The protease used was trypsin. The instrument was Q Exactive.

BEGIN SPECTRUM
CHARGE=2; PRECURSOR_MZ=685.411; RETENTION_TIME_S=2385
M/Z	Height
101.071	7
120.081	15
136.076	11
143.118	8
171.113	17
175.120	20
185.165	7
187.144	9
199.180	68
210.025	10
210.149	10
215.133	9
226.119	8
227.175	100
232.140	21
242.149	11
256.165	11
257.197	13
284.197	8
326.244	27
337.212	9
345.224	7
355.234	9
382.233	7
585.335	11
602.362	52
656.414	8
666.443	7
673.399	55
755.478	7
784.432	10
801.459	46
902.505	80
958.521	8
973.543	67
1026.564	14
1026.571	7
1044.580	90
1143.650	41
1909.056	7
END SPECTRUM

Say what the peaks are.
y1 +R: 175.120
y2 +G: 232.140
y3 +I: 345.224
y6 +GSL: 602.362
y7 +A: 673.399
y8 +Q: 801.459
y9 +T: 902.505
y10 +A: 973.543
y11 +A: 1044.580
y12 +V: 1143.650
b2 +LL: 227.175
b3 +V: 326.244
y6-NH3: 585.335
y8-NH3: 784.432
y11-H2O: 1026.571
a2: 199.180
VA-CO internal: 143.118
VA internal: 171.113
VAA internal: 242.149
LVA internal: 284.197
LVAA internal: 355.234
imm(Q): 101.071

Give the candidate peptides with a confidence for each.
LLVAATQAGSLIGR
Conf.: 0.99
Alternatives: -

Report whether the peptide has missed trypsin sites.
Zero.

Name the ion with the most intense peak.
m/z 227.175 is due to b2, that is, the first 2 residues (LL), charge 1+.

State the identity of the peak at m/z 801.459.
Peak m/z 801.459 -> y8: the last 8 residues (QAGSLIGR), charge 1+.